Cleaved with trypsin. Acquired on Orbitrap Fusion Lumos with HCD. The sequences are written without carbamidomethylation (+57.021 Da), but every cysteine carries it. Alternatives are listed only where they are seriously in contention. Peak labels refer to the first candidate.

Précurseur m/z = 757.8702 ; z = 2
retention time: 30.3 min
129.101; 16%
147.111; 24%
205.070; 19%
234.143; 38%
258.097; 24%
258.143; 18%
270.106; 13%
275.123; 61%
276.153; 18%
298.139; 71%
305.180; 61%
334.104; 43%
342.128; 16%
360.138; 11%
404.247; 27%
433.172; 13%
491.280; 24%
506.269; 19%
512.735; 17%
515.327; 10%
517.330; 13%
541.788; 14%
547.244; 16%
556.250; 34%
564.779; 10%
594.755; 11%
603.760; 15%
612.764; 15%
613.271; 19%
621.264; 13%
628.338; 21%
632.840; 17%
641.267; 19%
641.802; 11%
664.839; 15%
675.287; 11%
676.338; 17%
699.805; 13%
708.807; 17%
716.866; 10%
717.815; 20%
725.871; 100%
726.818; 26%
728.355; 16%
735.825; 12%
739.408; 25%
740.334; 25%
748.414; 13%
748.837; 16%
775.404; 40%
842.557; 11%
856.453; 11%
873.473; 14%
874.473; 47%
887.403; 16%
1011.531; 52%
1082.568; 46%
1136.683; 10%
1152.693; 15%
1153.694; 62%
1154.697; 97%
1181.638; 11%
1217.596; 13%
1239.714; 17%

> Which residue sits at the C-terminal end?
Lysine, K.

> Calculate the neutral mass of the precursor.
1513.726 Da [(m/z − 1.00728) × 2].

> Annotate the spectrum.
y1 +K 147.111, y2 +S 234.143, y3 +A 305.180, y4 +V 404.247, y5 +S 491.280, y6 +H 628.338, y7 +F 775.404, y8 +V 874.473, y9 +H 1011.531, y9(2+) 506.269, y10 +A 1082.568, y10(2+) 541.788, y11 +V 1181.638, y12(2+) +M(+15.99) 664.839, b3 +ADM(+15.99) 334.104, b4 +V 433.172, b6 +AH 641.267, b7 +V 740.334, b8 +F 887.403, b9(2+) +H 512.735, b10(2+) +S 556.250, y1-H2O 129.101, y12-CH4SO(2+) 632.840, b3-CH4SO 270.106, b7-CH4SO 676.338, b10-H2O(2+) 547.244, b12-CH4SO 1217.596, a6 613.271, prec-CH4SO(2+) 725.871, internal SVA 258.143

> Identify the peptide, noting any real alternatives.
ADM(+15.99)VAHVFHSVASK, probability 99%

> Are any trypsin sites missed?
Count: 0.

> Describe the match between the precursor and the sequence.
The calculated m/z equals 757.8747; accordingly, the error equals -5.9 ppm.

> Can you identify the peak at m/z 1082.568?
m/z 1082.568 is labelled y10, which refers to the last 10 residues (AHVFHSVASK), charge 1+.

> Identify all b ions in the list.
b3, b4, b6, b7, b8, b9 and b10.